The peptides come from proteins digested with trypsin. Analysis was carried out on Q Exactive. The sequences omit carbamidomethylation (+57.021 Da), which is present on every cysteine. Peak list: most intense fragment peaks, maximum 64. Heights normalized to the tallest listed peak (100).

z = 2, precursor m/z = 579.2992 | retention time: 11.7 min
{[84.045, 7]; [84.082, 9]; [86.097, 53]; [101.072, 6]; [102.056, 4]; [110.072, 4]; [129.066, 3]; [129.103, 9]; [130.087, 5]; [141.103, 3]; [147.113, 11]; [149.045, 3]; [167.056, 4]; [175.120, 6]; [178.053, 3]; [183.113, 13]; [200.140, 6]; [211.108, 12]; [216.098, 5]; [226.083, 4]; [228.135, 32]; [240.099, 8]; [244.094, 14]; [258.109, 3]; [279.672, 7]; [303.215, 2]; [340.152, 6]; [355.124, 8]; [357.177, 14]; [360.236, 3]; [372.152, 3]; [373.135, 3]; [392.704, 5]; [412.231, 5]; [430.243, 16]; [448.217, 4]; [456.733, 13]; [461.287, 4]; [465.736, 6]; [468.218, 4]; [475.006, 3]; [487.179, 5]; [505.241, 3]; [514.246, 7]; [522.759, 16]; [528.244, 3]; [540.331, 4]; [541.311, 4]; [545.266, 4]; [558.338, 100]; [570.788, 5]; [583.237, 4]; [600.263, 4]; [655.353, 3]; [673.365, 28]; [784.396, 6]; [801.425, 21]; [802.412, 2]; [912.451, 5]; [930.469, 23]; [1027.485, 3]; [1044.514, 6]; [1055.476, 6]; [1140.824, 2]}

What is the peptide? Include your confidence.
LNEQDPTGRK
Match probability: 99%

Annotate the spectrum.
84.045 -> Imm-E-18, 84.082 -> Imm-K-17, 86.097 -> Imm-L/I, 101.072 -> Imm-Q, 102.056 -> Imm-E, 129.103 -> y1-18, 130.087 -> y1-17, 147.113 -> y1, 200.140 -> a2, 211.108 -> b2-17, 216.098 -> int(NE-28), 226.083 -> int(NE-18), 228.135 -> b2, 240.099 -> int(EQ-18), 244.094 -> int(NE), 258.109 -> int(EQ), 279.672 -> y5^2, 303.215 -> y2, 340.152 -> b3-17, 355.124 -> int(EQD-18), 357.177 -> b3, 360.236 -> y3, 372.152 -> int(NEQ), 373.135 -> int(EQD), 392.704 -> y7-17^2, 412.231 -> int(PTGR), 456.733 -> y8-18^2, 461.287 -> y4, 465.736 -> y8^2, 487.179 -> int(NEQD), 514.246 -> y9-17^2, 522.759 -> y9^2, 540.331 -> y5-18, 541.311 -> y5-17, 558.338 -> y5, 570.788 -> prec-17^2, 583.237 -> b5-17, 600.263 -> b5, 655.353 -> y6-18, 673.365 -> y6, 784.396 -> y7-17, 801.425 -> y7, 912.451 -> y8-18, 930.469 -> y8, 1027.485 -> y9-17, 1044.514 -> y9

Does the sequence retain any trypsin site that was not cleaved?
Yes: after R9 (1 in all).

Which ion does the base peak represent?
That's y5 at m/z 558.338, in other words the last 5 residues (PTGRK), charge 1+.

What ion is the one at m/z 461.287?
Peak m/z 461.287 -> y4: the last 4 residues (TGRK), charge 1+.

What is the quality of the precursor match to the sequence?
The error is +0.2 ppm, given a calculated m/z of 579.2991.